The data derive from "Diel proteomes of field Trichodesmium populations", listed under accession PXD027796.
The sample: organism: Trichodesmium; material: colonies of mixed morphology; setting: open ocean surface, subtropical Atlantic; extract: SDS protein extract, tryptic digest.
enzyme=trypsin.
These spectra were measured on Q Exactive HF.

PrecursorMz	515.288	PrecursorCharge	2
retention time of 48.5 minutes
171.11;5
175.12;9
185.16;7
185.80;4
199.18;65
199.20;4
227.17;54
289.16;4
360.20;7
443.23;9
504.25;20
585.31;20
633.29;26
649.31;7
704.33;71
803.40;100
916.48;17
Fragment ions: 171.11 [int(VA)], 175.12 [y1+], 199.18 [a2+], 227.17 [b2+], 289.16 [y2+], 504.25 [y4+], 633.29 [y5+], 704.33 [y6+], 803.40 [y7+], 916.48 [y8+]
Top hit: ILVAESQNR
How sure: almost certain, 99%
Alternative assignments: n/a
Elemental formula: C43H76N14O15
Theoretical neutral mass: 1028.5615 Da